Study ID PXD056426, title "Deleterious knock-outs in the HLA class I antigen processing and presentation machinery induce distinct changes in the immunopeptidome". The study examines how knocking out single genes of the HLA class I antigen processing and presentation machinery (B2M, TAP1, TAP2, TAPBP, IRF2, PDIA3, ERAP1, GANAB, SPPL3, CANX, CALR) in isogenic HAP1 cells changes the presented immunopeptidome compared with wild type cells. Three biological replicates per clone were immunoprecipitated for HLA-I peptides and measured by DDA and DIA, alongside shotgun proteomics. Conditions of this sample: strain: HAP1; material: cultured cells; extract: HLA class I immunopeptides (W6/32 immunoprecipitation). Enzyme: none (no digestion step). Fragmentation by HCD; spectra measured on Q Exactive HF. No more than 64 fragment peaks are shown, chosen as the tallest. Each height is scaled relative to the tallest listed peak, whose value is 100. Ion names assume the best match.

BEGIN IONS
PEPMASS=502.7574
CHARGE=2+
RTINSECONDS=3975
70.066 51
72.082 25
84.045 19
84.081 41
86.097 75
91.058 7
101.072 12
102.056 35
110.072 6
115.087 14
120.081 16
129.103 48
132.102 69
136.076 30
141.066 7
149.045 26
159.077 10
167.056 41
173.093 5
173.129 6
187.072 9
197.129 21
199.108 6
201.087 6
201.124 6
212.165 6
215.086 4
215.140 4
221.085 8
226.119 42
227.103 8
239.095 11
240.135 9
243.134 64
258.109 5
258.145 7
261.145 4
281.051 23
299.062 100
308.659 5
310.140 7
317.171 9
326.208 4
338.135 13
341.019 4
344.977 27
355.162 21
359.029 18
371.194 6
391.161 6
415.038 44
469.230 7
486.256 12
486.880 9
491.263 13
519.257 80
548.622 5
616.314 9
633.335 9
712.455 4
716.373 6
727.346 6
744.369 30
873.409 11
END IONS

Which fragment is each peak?
70.066  P immonium
84.045  E-H2O immonium
84.081  K-NH3 immonium
86.097  L/I immonium
101.072  Q immonium
102.056  E immonium
120.081  F immonium
132.102  y1
240.135  b2-H2O
243.134  y2-H2O
258.145  b2
261.145  y2
308.659  b6(2+)
355.162  b4-NH3
371.194  y3-H2O
391.161  int(EGGF)
469.230  y4-NH3
486.256  y4
491.263  a5
519.257  b5
616.314  b6
716.373  a7
727.346  b7-NH3
744.369  b7
873.409  b8

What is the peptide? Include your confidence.
KEGGFPQEL
Assignment confidence: 0.99
Runners-up: nothing close